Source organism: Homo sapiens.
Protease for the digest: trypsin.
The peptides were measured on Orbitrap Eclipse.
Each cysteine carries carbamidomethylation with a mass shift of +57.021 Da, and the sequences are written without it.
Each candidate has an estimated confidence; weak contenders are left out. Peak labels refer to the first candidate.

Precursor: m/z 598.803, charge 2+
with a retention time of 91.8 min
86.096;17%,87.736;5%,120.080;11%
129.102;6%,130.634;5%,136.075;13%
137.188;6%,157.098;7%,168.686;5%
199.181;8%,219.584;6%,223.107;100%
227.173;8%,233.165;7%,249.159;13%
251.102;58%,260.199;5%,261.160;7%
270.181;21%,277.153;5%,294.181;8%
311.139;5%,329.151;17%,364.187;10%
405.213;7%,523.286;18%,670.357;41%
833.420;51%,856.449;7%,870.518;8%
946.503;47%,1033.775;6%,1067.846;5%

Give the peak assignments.
y2 = 294.18, y4 = 523.29, y5 = 670.36, y6 = 833.42, y7 = 946.50, b2 = 251.10, b3 = 364.19, y1-H2O = 129.10, y2-NH3 = 277.15, y3-NH3 = 405.21, a2 = 223.11, internal-YF = 311.14, immonium L/I = 86.10, immonium F = 120.08, immonium Y = 136.08

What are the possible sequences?
SYLYFTQFK (very strong)

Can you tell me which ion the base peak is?
mz=223.107; ion=a2; description=the first 2 residues (SY), charge 1+, minus CO